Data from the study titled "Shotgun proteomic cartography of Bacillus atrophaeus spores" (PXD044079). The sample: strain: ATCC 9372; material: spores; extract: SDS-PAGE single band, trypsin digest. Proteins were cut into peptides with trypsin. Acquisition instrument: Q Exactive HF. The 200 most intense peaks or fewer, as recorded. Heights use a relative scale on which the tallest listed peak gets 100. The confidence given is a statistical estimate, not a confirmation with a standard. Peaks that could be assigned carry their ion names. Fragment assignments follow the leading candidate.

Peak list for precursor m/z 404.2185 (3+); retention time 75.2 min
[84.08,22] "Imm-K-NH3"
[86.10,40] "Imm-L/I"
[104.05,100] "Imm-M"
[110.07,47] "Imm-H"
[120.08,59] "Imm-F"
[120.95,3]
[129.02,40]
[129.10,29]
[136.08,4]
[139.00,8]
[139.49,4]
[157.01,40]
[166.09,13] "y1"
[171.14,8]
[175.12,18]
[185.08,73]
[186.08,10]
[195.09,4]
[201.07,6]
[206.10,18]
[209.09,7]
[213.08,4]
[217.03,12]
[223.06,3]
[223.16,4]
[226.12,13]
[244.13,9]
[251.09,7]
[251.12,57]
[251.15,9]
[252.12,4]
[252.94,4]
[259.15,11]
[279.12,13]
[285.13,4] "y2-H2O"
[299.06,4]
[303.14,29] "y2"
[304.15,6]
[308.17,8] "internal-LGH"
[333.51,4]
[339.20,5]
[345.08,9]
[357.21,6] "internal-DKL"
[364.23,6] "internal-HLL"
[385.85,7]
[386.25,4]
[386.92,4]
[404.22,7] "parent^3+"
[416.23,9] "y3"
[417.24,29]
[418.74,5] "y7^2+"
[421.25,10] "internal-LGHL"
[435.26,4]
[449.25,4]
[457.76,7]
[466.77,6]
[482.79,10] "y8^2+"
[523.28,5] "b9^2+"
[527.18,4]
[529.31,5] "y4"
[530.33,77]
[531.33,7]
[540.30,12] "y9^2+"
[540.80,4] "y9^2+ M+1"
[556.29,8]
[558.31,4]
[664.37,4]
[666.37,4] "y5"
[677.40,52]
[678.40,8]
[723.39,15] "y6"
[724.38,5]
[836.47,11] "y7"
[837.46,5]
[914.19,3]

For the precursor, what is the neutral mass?
It comes to 1209.634 Da, via (m/z − 1.00728) × 3.

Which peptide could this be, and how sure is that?
MDKLGHLLHF (prob. 0.99)

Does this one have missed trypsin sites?
The count is 1, after K3.

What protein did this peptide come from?
Riboflavin biosynthesis protein RibBA (ribBA, A0ABM5LY42), residues 389 to 398.

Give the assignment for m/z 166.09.
Ion y1 is the peak at m/z 166.09: the last residue (F), charge 1+.

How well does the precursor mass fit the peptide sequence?
The error is +0.7 ppm, given a calculated m/z of 404.2182.